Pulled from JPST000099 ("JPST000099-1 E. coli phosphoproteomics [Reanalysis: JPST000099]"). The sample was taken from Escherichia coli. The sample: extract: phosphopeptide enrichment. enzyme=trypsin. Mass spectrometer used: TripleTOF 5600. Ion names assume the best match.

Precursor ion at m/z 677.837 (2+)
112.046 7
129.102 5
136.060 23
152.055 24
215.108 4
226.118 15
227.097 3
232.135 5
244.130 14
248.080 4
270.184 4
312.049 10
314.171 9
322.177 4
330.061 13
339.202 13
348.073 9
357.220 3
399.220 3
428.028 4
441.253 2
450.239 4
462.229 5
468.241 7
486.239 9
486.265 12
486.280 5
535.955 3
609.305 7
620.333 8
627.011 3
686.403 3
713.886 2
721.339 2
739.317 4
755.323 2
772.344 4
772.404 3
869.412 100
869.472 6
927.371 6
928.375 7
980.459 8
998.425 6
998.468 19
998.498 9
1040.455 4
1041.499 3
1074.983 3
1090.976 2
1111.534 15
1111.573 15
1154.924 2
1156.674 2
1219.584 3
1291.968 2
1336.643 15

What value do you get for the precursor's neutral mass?
1353.659 Da, i.e. (m/z − 1.00728) × 2.

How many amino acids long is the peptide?
11 residues.

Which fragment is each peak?
462.229 -> y4+; 609.305 -> y5+; 869.412 -> y7+; 998.468 -> y8+; 1111.534 -> y9+; 620.333 -> y10++; 244.130 -> b2+; 357.220 -> b3+; 486.265 -> b4+; 755.323 -> y6-NH3+; 980.459 -> y8-H2O+; 226.118 -> b2-H2O+; 339.202 -> b3-H2O+; 468.241 -> b4-H2O+

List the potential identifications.
DKLEPYFTEGR
Confidence: 99%
Alternative assignments: none close